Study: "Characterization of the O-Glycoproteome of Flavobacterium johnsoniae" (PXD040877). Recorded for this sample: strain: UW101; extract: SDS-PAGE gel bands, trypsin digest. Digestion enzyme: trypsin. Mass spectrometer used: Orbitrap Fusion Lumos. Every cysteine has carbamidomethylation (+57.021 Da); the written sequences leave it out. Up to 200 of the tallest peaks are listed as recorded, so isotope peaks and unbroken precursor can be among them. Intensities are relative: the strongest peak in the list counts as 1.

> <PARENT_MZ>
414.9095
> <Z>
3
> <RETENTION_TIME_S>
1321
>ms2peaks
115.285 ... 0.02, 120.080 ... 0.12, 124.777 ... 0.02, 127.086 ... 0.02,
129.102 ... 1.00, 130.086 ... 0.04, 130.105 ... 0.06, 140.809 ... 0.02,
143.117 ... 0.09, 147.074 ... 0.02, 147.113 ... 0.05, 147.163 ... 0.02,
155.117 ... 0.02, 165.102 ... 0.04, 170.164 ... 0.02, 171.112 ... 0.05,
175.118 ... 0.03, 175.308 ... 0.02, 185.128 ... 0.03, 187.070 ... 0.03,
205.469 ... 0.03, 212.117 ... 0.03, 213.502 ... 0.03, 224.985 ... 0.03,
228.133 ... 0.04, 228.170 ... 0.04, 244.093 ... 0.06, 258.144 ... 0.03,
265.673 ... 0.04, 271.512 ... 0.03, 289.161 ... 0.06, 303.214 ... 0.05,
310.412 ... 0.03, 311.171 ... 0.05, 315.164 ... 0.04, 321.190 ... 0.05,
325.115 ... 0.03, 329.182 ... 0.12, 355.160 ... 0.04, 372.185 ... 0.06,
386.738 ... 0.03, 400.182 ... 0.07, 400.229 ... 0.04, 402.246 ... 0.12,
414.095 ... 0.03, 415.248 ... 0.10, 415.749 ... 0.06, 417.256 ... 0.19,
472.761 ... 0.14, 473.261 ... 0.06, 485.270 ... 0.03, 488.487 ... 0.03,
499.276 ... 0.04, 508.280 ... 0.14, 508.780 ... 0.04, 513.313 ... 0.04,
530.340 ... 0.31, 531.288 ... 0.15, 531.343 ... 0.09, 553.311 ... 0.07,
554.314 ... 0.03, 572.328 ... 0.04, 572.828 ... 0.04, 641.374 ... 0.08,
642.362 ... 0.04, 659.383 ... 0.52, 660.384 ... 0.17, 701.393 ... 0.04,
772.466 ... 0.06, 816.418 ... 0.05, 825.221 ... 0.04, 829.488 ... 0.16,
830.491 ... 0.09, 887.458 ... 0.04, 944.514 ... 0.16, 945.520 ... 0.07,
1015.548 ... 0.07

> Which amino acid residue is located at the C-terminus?
K = lysine.

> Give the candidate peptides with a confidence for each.
VKAN[+0.9840]GIELNRK
Estimated probability: 99%
Lower-ranked matches: nothing close

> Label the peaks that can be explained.
y1-18 at 129.102 | y1-17 at 130.086 | y1-18 iso1 at 130.105 | internal GI-28 at 143.117 | y1 at 147.113 | internal GI at 171.112 | internal AN[+0.9840] at 187.070 | internal LN at 228.133 | b2 at 228.170 | internal AN[+0.9840]G at 244.093 | y4^2 at 265.673 | y2 at 303.214 | internal KAN[+0.9840] at 315.164 | y5-18^2 at 321.190 | internal KAN[+0.9840]G at 372.185 | y6^2 at 386.738 | y3-17 at 400.229 | y3 at 417.256 | y8^2 at 472.761 | y8^2 iso1 at 473.261 | y9-18^2 at 499.276 | y9^2 at 508.280 | y9^2 iso1 at 508.780 | y4-17 at 513.313 | y4 at 530.340 | y4 iso1 at 531.343 | y10^2 at 572.328 | y10^2 iso1 at 572.828 | y5-18 at 641.374 | y5-17 at 642.362 | y5 at 659.383 | y5 iso1 at 660.384 | y6 at 772.466 | y7 at 829.488 | y7 iso1 at 830.491 | y8 at 944.514 | y8 iso1 at 945.520 | y9 at 1015.548

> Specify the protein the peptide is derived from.
Large ribosomal subunit protein bL20 (rplT, A5FP04), residues 83 to 93.

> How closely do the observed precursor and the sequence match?
m/z (calc) = 414.9103; error = -2.0 ppm.